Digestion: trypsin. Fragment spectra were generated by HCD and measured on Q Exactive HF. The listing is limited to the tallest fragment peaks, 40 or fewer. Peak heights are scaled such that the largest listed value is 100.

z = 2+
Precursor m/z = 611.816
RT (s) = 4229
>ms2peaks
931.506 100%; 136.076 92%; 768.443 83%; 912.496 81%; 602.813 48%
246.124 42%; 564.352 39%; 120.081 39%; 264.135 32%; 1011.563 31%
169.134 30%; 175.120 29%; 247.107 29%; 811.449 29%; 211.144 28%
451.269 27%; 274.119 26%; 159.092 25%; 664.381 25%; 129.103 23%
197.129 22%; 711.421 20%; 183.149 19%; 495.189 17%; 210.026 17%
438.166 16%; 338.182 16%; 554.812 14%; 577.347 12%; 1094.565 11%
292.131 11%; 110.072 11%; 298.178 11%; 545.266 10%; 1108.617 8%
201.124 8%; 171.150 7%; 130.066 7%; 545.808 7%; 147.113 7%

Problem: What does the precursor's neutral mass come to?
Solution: (m/z − 1.00728) × 2 = 1221.617 Da.

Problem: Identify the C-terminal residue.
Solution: Residue: arginine (R).

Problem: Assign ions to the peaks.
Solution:
- y1+, 175.120
- y2+, 338.182
- y3+, 451.269
- y4+, 564.352
- y5+, 711.421
- y6+, 768.443
- y7+, 931.506
- y8+, 1094.565
- b2+, 292.131
- b2-H2O+, 274.119
- b3-NH3+, 438.166
- b4-NH3+, 495.189
- a2+, 264.135
- p-H2O++, 602.813
- imm. F, 120.081
- imm. Y, 136.076

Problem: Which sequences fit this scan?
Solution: QYYGFLLYR (prob. 99%)

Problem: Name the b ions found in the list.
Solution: b2.

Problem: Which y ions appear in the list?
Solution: y1, y2, y3, y4, y5, y6, y7 and y8.